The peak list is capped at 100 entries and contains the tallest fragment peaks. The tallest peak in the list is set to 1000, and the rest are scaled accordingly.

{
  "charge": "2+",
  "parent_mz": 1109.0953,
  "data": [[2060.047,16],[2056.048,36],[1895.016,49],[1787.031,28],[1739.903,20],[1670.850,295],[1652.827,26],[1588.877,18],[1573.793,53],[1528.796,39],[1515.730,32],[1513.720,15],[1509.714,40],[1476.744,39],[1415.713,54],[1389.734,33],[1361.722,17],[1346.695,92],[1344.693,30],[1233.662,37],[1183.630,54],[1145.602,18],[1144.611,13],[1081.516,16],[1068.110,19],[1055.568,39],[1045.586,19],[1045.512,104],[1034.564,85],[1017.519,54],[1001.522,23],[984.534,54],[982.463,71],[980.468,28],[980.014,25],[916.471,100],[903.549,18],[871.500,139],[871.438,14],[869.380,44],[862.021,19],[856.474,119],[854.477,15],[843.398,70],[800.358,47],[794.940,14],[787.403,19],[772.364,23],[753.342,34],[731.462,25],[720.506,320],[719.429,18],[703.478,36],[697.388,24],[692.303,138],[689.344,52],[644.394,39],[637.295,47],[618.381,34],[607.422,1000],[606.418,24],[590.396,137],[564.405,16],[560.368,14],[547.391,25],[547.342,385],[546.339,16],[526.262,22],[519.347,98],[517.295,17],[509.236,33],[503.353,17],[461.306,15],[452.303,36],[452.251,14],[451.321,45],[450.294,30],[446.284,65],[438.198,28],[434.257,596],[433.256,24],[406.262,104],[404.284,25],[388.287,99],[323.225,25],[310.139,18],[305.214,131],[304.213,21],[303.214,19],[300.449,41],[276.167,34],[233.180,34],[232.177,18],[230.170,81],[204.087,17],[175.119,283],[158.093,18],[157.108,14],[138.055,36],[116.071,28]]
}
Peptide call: (tmtpro)-ELPPDQAQYC(triox)IK(tmtpro)R
Match confidence: 0.90
Modified residues: a TMTpro tag on the N-terminus, trioxidation on C10 and a TMTpro tag on K12
Calculated mass: 2216.1756 Da
Error: +0.2 ppm
Cleavages seen: 12 of 12
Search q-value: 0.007
Source protein: Alpha-actinin-2 (ACTN2, P35609)
Neutral mass: 2216.176 Da
Order not shown by the fragments: none
Interpreted peaks:
- y2, 607.422
- b1, 434.257
- b2, 547.342
- y3, 720.506
- y11, 1670.850
- y1, 175.119
- y4, 871.500
- y2-NH3, 590.396
- tag ion, 305.214
- b5, 856.474
- a1, 406.262
- a2, 519.347
- b9, 1346.695
- y5, 1034.564
- b8, 1183.630
- b6, 984.534
- y10, 1573.793
- int PPDQAQ, 637.295
- b3, 644.394
- y9, 1476.744
- b7, 1055.568
- y7, 1233.662
- y3-NH3, 703.478
- int PPDQA, 509.236
- y8-NH3, 1344.693
- int PPDQ, 438.198
- y11-H2O, 1652.827
- int C(triox)IK(tmtpro), 697.388
- y10++, 787.403
- y1-NH3, 158.093
- y6-NH3, 1145.602
- int PPD, 310.139
- y8, 1361.722
- y4-NH3, 854.477
- y1-H2O, 157.108

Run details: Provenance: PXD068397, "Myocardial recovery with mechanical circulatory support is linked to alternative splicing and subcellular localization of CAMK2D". Sampled organism(s): Homo sapiens. The protease used was trypsin. The mass spectrometer used for acquisition was Q Exactive HF-X. The software merged each recognised isotope cluster into one peak at charge 1.